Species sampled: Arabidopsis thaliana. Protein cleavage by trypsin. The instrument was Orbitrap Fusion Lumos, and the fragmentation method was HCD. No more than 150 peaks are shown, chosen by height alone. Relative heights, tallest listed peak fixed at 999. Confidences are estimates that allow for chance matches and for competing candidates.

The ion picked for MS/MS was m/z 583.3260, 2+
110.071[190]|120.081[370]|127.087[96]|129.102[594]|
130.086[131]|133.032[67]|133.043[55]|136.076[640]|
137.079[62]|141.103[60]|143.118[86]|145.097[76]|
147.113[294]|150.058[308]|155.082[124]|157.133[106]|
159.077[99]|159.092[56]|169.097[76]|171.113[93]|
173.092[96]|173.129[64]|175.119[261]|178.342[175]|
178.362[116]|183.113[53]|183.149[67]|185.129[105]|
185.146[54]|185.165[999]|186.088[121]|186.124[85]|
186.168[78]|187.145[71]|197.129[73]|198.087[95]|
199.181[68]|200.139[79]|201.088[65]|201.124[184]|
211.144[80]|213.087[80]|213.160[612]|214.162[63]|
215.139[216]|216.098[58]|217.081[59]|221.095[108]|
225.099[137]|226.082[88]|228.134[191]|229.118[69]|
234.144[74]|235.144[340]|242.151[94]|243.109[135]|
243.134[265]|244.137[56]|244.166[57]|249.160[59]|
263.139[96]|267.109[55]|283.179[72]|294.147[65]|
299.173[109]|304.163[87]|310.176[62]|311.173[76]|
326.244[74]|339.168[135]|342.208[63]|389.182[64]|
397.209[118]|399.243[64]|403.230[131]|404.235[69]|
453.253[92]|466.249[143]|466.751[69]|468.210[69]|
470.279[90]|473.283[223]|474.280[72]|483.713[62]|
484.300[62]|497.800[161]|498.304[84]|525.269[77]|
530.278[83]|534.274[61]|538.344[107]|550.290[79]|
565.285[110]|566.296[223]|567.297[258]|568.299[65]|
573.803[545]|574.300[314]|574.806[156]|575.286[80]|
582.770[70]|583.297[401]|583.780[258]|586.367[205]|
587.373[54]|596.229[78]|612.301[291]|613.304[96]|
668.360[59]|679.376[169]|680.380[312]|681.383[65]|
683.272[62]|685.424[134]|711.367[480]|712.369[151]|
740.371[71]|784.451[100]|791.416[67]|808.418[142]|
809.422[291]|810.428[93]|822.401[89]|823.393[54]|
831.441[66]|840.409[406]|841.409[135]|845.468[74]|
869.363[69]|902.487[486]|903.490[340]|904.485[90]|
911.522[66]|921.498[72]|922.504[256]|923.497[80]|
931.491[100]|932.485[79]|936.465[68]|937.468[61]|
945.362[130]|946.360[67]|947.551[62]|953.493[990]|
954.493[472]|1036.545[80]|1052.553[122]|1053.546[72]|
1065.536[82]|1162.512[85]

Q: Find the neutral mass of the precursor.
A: The m/z less the proton mass (1.00728), all multiplied by 2, is 1164.637 Da.

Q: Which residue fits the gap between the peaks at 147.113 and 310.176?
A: Gap 163.063: tyrosine (Y), residue mass 163.063.

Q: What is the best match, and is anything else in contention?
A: LVLEVSQSYK
Confidence: 99%

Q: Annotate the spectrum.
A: 129.102 y1-H2O | 130.086 y1-NH3 | 136.076 Imm-Y | 137.079 Imm-Y M+1 | 147.113 y1 | 185.165 a2 | 186.168 a2 M+1 | 213.160 b2 | 214.162 b2 M+1 | 310.176 y2 | 326.244 b3 | 397.209 y3 | 525.269 y4 | 612.301 y5 | 613.304 y5 M+1 | 711.367 y6 | 712.369 y6 M+1 | 822.401 y7-H2O | 823.393 y7-NH3 | 840.409 y7 | 841.409 y7 M+1 | 936.465 y8-NH3 | 937.468 y8-NH3 M+1 | 953.493 y8 | 954.493 y8 M+1 | 1052.553 y9
Probable co-eluting peptide: QNLELYVER (2+, m/z 582.31): 175.119 y1 | 243.109 b2 | 304.163 y2 | 403.230 y3 | 566.296 y4 | 679.376 y5 | 808.418 y6